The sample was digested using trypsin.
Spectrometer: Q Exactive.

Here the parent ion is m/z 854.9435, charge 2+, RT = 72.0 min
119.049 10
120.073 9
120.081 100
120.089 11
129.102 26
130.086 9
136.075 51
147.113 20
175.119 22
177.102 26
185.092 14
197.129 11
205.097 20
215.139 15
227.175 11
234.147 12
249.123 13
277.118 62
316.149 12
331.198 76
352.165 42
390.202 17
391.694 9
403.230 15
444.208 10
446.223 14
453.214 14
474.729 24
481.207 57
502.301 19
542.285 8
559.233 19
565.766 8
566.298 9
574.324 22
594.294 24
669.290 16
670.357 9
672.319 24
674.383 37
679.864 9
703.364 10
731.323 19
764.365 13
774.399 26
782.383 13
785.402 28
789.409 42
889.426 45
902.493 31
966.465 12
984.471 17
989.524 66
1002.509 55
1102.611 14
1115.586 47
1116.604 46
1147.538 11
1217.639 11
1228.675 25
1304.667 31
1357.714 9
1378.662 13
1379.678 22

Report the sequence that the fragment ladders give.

The precursor is at m/z 854.9435, its charge is 2+, and its neutral mass is 1707.872 Da.

The y ladder begins at 19.018 (water plus a proton) and is read from the C-terminus:
y1 147.113: +128.095 = K
y2 234.147: +87.034 = S
y3 331.198: +97.051 = P
y4 446.223: +115.025 = D
y5 574.324: +128.101 = K
y6 703.364: +129.040 = E
y7 774.399: +71.035 = A
y8 889.426: +115.027 = D
y9 1002.509: +113.083 = L/I
y10 1115.586: +113.077 = L/I
y11 1228.675: +113.089 = L/I
y12 1357.714: +129.039 = E
Beyond the last y ion, up to the whole peptide (MH+): 351.17 = a gap, not read here

b series (read from the N-terminus; start 1.007, a proton):
b2 205.097: +204.090 = a gap that fits F + G (order open)
b3 352.165: +147.068 = F
b4 481.207: +129.042 = E
b5 594.294: +113.087 = L/I

The steps fix [gap 204.090]FELLLDAEKDPSK, where a mass stands for residues that they leave open. Mass does not tell L from I, so L stands for either.

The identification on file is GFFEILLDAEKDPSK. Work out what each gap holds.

The gap of 204.090 is GF, calculated 204.090.
Its calculated mass is 1707.872 Da, and the precursor gives 1707.872.

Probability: 0.99
Annotation:
120.081,imm(F)
129.102,y1-H2O
130.086,y1-NH3
147.113,y1
177.102,a2
185.092,internal PS
205.097,b2
227.175,internal IL
234.147,y2
249.123,internal FE-CO
277.118,internal FE
331.198,y3
352.165,b3
390.202,internal FEI
444.208,internal DAEK
446.223,y4
453.214,a4
481.207,b4
566.298,a5
574.324,y5
594.294,b5
670.357,y12-H2O++
703.364,y6
774.399,y7
889.426,y8
1002.509,y9
1115.586,y10
1228.675,y11
1357.714,y12